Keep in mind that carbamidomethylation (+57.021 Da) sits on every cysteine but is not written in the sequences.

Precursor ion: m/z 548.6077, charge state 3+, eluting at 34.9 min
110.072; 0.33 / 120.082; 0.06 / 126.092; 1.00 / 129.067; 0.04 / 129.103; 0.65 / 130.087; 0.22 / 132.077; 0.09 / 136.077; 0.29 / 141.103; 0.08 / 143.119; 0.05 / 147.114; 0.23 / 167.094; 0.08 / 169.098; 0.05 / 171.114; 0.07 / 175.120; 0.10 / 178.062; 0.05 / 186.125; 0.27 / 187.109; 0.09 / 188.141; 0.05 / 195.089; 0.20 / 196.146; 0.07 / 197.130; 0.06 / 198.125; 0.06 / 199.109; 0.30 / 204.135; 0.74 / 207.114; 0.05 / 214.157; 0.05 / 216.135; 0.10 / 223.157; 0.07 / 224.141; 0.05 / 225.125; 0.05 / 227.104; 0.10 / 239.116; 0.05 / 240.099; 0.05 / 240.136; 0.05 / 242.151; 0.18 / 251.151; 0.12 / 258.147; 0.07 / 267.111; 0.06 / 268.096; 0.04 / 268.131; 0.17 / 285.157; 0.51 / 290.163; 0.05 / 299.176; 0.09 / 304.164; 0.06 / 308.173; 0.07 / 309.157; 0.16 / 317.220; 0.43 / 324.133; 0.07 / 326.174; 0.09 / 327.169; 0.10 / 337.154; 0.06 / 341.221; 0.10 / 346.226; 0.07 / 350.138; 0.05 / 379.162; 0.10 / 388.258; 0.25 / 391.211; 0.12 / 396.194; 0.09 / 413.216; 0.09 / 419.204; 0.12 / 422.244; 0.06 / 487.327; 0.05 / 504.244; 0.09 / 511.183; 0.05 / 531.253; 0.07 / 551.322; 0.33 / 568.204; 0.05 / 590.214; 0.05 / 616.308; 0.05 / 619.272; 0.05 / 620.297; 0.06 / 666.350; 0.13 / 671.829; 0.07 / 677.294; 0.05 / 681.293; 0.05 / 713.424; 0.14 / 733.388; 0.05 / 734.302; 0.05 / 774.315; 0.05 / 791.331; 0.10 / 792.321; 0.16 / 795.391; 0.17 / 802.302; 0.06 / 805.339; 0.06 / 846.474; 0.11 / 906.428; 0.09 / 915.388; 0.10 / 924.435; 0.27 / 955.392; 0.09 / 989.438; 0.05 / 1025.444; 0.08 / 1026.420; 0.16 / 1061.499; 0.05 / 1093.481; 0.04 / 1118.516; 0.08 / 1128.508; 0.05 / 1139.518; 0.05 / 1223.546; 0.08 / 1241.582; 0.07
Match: [Acetyl]-NKQLGHEEDYALGK
Estimated probability: 0.98
Alternatives: n/a
Modifications: acetylation on the N-terminus | Theoretical neutral mass: 1642.7951 Da | Precursor error: +3.7 ppm | Explained intensity: 50% | Bond coverage: 12 of 13 | Measured neutral mass: 1642.801 Da | Order taken from the database: N1-K2
Fragment matches: {"y1": 147.114, "y2": 204.135, "y3": 317.220, "y4": 388.258, "y5": 551.322, "y6": 666.350, "y7": 795.391, "y8": 924.435, "y9": 1061.499, "y9^2": 531.253, "y10": 1118.516, "y11^2": 616.308, "b2": 285.157, "b3": 413.216, "b3^2": 207.114, "y1-H2O": 129.103, "y1-NH3": 130.087, "y2-H2O": 186.125, "y2-NH3": 187.109, "y8-H2O": 906.428, "y12-NH3^2": 671.829, "b2-NH3": 268.131, "b3-NH3": 396.194, "a1": 129.067, "internal ALG": 242.151, "internal QLG": 299.176, "internal LGH": 308.173, "internal GHE": 324.133, "internal DYA": 350.138, "internal HEED": 511.183, "Imm-H": 110.072, "Imm-Y": 136.077}

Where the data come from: The sample derives from Homo sapiens. Protease for the digest: trypsin. Fragmentation: HCD.